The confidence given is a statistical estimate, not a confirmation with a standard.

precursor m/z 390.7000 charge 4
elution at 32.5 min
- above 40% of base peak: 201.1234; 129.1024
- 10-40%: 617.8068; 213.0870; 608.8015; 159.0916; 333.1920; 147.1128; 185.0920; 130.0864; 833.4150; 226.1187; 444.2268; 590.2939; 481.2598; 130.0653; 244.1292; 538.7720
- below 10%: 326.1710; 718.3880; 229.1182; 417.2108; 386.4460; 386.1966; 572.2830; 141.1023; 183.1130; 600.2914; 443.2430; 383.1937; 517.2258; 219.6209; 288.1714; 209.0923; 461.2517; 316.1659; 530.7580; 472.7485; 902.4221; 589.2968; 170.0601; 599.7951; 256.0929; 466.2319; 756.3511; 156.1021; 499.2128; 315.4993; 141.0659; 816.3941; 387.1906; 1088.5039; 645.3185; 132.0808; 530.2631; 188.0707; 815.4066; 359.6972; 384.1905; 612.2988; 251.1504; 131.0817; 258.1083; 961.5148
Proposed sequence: PDLGTDKDKEQWK (0.99)
Formula: C68H106N18O24
Monoisotopic mass: 1558.7627 Da
From protein: L-lactate dehydrogenase A chain (LDHA, P00338)
Taxon: Homo sapiens
Residues the ladder does not order: P1-D2
Fragment annotation:
internal-DL-28: 201.1234
y1-18: 129.1024
y10^2+: 617.8068
b2: 213.0870
y10-18^2+: 608.8015
imm W: 159.0916
y2: 333.1920
y1: 147.1128
a2: 185.0920
y1-17: 130.0864
y6: 833.4150
y3-17: 444.2268
y4: 590.2939
y7^2+: 481.2598
internal-DK: 244.1292
y8^2+: 538.7720
b3: 326.1710
y5: 718.3880
internal-DL: 229.1182
y6^2+: 417.2108
precursor-18^4+ M+1: 386.4460
precursor-18^4+: 386.1966
y4-18: 572.2830
y3-18: 443.2430
b4: 383.1937
y3: 461.2517
y2-17: 316.1659
y7-17^2+: 472.7485
y9^2+: 589.2968
b5-18: 466.2319
y6-17: 816.3941
internal-DLGT: 387.1906
y8-17^2+: 530.2631
y6-18: 815.4066
y5^2+: 359.6972
internal-EQ: 258.1083
y7: 961.5148

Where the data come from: Source organism: Homo sapiens. Fragmentation mode: HCD.